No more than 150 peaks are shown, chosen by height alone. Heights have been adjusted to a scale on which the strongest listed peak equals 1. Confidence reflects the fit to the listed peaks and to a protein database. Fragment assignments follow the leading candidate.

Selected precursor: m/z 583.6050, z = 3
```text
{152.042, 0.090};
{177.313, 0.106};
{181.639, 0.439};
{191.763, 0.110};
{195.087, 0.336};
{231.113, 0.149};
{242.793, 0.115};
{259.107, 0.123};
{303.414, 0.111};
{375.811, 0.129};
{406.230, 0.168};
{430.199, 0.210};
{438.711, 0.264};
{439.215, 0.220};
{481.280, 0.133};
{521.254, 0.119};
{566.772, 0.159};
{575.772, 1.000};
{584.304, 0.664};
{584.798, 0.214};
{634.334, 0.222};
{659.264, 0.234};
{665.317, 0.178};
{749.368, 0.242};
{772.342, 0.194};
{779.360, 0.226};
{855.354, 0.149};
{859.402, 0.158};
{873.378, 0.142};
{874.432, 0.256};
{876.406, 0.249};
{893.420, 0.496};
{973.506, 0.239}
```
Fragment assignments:
  665.317 y6
  779.360 y7
  876.406 y8
  438.711 y8^2
  659.264 b5
  772.342 b6
  873.378 b7
  859.402 y8-NH3
  430.199 y8-NH3^2
  439.215 y8^2 iso1
Best hit: C(+57.02)VHDFITPNSNTSTR
Confidence: 0.90
Elemental formula: C72H113N23O26S; Explained intensity: 26%; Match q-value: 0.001; Protein's organism: Saccharomyces cerevisiae; Order not fixed by the main ion series: C1-F5, S10-R15

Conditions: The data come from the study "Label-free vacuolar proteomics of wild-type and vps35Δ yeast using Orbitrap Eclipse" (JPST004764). Biological source: Saccharomyces cerevisiae. Recorded for this sample: strain: BY4741; material: isolated vacuoles; genotype: vps35 deletion; time: stationary phase. Proteolysis was carried out with trypsin. For these measurements the instrument was Orbitrap Eclipse and fragmentation was done by HCD.